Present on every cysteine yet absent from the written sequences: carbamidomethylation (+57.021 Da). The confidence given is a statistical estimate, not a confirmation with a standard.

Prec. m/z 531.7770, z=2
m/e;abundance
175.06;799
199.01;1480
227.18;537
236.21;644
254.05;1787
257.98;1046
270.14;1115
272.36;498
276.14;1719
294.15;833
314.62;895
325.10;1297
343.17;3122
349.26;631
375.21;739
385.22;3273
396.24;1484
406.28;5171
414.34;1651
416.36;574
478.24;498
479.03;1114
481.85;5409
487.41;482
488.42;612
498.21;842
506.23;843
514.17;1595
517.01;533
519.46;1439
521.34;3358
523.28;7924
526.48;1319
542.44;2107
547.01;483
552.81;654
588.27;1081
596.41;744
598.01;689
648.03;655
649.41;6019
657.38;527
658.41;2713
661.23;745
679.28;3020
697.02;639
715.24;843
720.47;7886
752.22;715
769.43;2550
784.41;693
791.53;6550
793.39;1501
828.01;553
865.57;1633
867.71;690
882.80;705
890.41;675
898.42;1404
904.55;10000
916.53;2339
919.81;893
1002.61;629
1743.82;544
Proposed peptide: ASIAAQNMEK
Chance of being right: 0.99
Modifications: none
Molecular formula: C43H75N13O16S
Monoisotopic mass: 1061.5175 Da
Backbone bonds with an ion: 7 of 9
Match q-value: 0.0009
Protein match: 3-methylmercaptopropionyl-CoA dehydrogenase (acdA3, A0A975BA48)
Protein's organism: Desulfonema limicola
Measured neutral mass: 1061.539 Da
Assigned peaks:
b3	272.36
y2	276.14
y5++ or b4-H2O	325.10
b4	343.17
y7++ or b5-H2O	396.24
b5	414.34
y9-H2O++	487.41
y4	521.34
b6	542.44
y5	649.41
y6	720.47
b8-H2O	769.43
y7	791.53
b9-H2O	898.42
y8	904.55
b9	916.53

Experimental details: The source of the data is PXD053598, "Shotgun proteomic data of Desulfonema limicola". Organism: Desulfonema limicola str. Jadebusen. Sample conditions: strain: Jadebusen; material: cells; extract: whole-cell urea/thiourea lysate, tryptic in-solution digest (shotgun). Protease used: trypsin. The spectra were recorded on Bruker Daltonics amaZon series. Fragment m/z values are accurate only to about 0.5.